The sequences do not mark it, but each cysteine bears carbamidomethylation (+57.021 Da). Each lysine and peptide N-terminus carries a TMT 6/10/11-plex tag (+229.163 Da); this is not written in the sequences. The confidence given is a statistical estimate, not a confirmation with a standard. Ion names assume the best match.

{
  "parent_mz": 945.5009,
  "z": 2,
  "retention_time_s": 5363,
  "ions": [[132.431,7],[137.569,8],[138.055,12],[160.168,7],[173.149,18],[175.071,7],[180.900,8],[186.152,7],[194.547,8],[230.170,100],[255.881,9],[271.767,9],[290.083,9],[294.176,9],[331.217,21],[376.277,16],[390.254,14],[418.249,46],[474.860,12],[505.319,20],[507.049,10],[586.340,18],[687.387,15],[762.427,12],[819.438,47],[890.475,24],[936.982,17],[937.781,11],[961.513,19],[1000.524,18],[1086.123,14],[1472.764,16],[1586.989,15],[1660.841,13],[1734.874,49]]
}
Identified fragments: y1 (376.277), y2 (505.319), y4 (762.427), y5 (819.438), y6 (890.475), y7 (961.513), y12 (1472.764), b1 (331.217), b2 (418.249), b4 (586.340), b5 (687.387), b8 (1000.524), a2 (390.254), parent-NH3++ (936.982), tag ion (230.170)
Likeliest peptide: TSPATNQAAGQEEK - almost certain
Formula: C73[13C]8H134N20[15N]2O29
Calculated mass: 1888.9896 Da
Precursor mass error: -1.3 ppm
Matched intensity: 63%
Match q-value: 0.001
Protein match: Purkinje cell protein 4-like protein 1 (PCP4L1, A6NKN8)
Location: 8-21
Order taken from the database: P3-A4, N6-Q7, Q11-E12

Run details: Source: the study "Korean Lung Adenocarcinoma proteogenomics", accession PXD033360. Organism of origin: Homo sapiens. Recorded for this sample: material: lung tissue; clinical group: never-smoker lung adenocarcinoma without EGFR or ALK alteration; extract: tryptic peptides, high-pH reversed-phase fraction, global proteome; fraction: 22. Digestion was done with trypsin. Instrument: Q Exactive, HCD.